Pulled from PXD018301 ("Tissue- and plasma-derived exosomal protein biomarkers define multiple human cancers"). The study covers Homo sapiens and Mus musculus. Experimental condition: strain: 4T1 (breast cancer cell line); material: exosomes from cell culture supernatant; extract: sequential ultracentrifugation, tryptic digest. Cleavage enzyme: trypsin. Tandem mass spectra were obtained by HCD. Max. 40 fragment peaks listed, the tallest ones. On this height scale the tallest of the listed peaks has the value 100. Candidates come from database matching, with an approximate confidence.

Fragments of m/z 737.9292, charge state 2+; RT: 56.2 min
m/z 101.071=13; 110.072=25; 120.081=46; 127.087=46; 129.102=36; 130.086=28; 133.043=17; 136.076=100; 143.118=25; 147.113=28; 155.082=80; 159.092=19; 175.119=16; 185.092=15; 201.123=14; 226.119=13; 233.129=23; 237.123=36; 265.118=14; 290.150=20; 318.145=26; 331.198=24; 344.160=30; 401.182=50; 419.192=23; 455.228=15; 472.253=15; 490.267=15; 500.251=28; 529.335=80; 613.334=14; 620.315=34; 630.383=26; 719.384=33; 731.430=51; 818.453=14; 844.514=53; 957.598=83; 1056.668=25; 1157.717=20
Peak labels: 147.11 -> y1 | 529.34 -> y5 | 630.38 -> y6 | 731.43 -> y7 | 844.51 -> y8 | 957.60 -> y9 | 1056.67 -> y10 | 1157.72 -> y11 | 155.08 -> b2 | 318.15 -> b3 | 419.19 -> b4 | 129.10 -> y1-H2O | 130.09 -> y1-NH3 | 401.18 -> b4-H2O | 500.25 -> b5-H2O | 613.33 -> b6-H2O | 127.09 -> a2 | 290.15 -> a3 | 201.12 -> internal TV | 237.12 -> internal YT-CO | 265.12 -> internal YT | 136.08 -> Imm-Y
Plausible peptides:
1. GPYTVLLTTPTALK | 99%
Modified residues: none; Chemical formula: C69H115N15O20; Backbone bonds with an ion: 9 of 13; Observed mass: 1473.844 Da